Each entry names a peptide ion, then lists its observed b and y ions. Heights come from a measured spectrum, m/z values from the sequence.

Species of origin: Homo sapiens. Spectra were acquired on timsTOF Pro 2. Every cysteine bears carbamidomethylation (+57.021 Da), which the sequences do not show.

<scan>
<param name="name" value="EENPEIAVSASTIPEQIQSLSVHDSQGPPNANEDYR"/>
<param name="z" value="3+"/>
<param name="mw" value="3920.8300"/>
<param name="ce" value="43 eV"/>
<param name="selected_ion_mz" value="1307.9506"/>
<mz>696.295 712.315 783.352 882.420 969.452 1040.490 1228.569 1291.099 1341.653 1347.641</mz>
<abundance>35 97 100 83 75 70 62 75 83 42</abundance>
<ann>"y(5)" "b(6)" "b(7)" "b(8)" "b(9)" "b(10)" "b(12)" "y(23)(2+)" "b(13)" "y(24)(2+)"</ann>
</scan>

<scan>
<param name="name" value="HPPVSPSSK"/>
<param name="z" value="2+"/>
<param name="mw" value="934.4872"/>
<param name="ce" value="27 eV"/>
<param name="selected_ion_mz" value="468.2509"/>
<mz>234.145 235.119 321.177 418.230 505.262 518.272 604.330 615.325 701.383 702.357 789.389 798.436</mz>
<abundance>32 58 59 28 19 23 12 24 58 24 41 100</abundance>
<ann>"y(2)" "b(2)" "y(3)" "y(4)" "y(5)" "b(5)" "y(6)" "b(6)" "y(7)" "b(7)" "b(8)" "y(8)"</ann>
</scan>

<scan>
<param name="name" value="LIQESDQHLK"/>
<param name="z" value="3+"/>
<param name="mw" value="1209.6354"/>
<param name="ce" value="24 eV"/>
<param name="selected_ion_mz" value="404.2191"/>
<mz>397.256 476.230 549.283 640.341 727.373 856.416 984.474</mz>
<abundance>77 100 67 69 94 49 64</abundance>
<ann>"y(3)" "b(8)(2+)" "y(9)(2+)" "y(5)" "y(6)" "y(7)" "y(8)"</ann>
</scan>

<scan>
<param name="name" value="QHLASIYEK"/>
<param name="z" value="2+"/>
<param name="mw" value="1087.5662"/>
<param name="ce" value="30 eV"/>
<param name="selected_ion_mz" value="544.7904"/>
<mz>266.125 276.155 379.209 439.219 537.278 552.303 639.335 650.362 710.372 813.425 823.456 942.468 960.515</mz>
<abundance>26 21 16 37 33 27 41 21 47 14 100 7 17</abundance>
<ann>"b(2)" "y(2)" "b(3)" "y(3)" "b(5)" "y(4)" "y(5)" "b(6)" "y(6)" "b(7)" "y(7)" "b(8)" "y(8)"</ann>
</scan>

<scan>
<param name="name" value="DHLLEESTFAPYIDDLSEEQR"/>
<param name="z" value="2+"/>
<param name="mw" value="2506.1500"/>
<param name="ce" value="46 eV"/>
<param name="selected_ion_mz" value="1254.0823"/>
<mz>608.304 737.346 876.406 1143.532 1435.670 1582.738</mz>
<abundance>40 100 48 49 48 24</abundance>
<ann>"b(5)" "b(6)" "y(7)" "b(10)" "y(12)" "y(13)"</ann>
</scan>

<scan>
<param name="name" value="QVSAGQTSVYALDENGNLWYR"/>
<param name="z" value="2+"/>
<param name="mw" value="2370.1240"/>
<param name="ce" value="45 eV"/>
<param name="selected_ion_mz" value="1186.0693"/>
<mz>338.182 524.262 672.331 751.389 808.410 858.432 922.453 1051.496 1205.616</mz>
<abundance>85 89 76 100 33 56 81 71 82</abundance>
<ann>"y(2)" "y(3)" "b(7)" "y(5)" "y(6)" "b(9)" "y(7)" "y(8)" "b(12)"</ann>
</scan>

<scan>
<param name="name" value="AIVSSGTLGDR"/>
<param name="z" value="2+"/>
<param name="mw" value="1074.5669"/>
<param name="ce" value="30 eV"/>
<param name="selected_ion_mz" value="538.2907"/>
<mz>284.197 458.261 460.251 515.282 561.299 618.321 705.353 792.385 891.453</mz>
<abundance>47 32 41 32 25 33 46 100 66</abundance>
<ann>"b(3)" "b(5)" "y(4)" "b(6)" "y(5)" "y(6)" "y(7)" "y(8)" "y(9)"</ann>
</scan>